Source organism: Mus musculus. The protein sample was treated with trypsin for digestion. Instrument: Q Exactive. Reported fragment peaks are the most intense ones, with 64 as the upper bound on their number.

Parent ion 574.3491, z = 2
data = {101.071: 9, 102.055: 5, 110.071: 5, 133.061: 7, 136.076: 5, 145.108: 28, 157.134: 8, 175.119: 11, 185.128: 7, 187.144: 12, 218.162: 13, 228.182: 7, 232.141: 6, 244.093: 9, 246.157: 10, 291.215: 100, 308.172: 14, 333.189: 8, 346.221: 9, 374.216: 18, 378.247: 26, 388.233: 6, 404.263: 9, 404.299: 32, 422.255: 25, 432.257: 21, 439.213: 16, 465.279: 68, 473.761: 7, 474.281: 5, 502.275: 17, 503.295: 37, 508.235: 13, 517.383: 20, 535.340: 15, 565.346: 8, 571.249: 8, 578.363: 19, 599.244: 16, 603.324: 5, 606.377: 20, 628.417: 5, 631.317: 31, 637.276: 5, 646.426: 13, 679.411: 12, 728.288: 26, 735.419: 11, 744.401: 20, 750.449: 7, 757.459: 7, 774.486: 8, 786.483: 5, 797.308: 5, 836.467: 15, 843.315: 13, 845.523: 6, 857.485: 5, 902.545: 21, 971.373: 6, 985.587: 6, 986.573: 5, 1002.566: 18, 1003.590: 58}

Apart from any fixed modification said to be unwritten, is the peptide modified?
Yes, it is modified: an iTRAQ 4-plex tag on the N-terminus and an iTRAQ 4-plex tag on K8.

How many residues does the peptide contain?
Its length is 8 residues.

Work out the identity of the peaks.
y1 +K(+144.10) at 291.215, y2 +L at 404.299, y3 +L at 517.383, y4 +E at 646.426, y5 +Q at 774.486, y6 +A at 845.523, y7 +G at 902.545, b1 +(+144.10)-T at 246.157, b3 +GA at 374.216, b4 +Q at 502.275, b5 +E at 631.317, b6 +L at 744.401, b7 +L at 857.485, y4-H2O at 628.417, y5-NH3 at 757.459, a1 at 218.162, a3 at 346.221, a4 at 474.281, a5 at 603.324, precursor-H2O++ at 565.346, immonium Q at 101.071, immonium E at 102.055, tag ion at 145.108

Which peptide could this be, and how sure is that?
(+144.10)-TGAQELLK(+144.10)
Estimated probability: 99%

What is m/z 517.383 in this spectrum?
That peak, m/z 517.383, is y3: the last 3 residues (LLK), charge 1+.

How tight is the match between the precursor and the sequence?
Compared with the calculated m/z (574.3499), the error amounts to -1.4 ppm.

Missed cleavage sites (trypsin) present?
Missed sites: 0.

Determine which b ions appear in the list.
b1, b3, b4, b5, b6 and b7.